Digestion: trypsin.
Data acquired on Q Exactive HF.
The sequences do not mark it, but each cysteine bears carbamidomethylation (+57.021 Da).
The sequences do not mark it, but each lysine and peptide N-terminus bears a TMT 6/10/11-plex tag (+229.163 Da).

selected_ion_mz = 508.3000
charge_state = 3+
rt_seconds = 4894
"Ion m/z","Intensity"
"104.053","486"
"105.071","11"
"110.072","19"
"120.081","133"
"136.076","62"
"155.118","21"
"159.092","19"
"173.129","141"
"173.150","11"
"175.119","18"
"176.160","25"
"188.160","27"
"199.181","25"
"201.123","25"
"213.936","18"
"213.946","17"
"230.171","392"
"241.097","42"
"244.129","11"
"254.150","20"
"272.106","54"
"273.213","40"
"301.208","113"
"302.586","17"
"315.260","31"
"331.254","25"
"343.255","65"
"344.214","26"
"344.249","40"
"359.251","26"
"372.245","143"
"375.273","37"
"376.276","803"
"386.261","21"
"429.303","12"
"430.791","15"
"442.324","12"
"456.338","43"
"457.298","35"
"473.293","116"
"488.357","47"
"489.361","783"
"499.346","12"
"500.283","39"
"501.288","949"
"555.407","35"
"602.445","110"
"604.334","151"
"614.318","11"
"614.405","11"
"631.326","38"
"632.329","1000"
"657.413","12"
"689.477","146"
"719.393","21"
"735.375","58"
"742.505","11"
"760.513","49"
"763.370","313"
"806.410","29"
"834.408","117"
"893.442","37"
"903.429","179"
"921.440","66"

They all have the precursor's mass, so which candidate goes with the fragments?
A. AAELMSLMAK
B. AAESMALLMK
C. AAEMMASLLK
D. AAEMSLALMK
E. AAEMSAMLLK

The answer is C, AAEMMASLLK. Matched b and y fragment ions: 4 for A, 4 for B, 12 for C, 5 for D and 8 for E.

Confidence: near certain, 99%
Marked peaks: Imm-M = 104.053; internal SL-CO = 173.129; internal SL = 201.123; cleaved tag = 230.171; a1 = 273.213; b1 = 301.208; a2 = 344.249; y1-NH3 = 359.251; b2 = 372.245; y1 = 376.276; a3 = 473.293; y2 = 489.361; b3 = 501.288; y3 = 602.445; a4 = 604.334; b4-H2O = 614.318; b4 = 632.329; y4 = 689.477; a5 = 735.375; y5-H2O = 742.505; y5 = 760.513; b5 = 763.370; a6 = 806.410; b6 = 834.408; a7 = 893.442; b7-H2O = 903.429; b7 = 921.440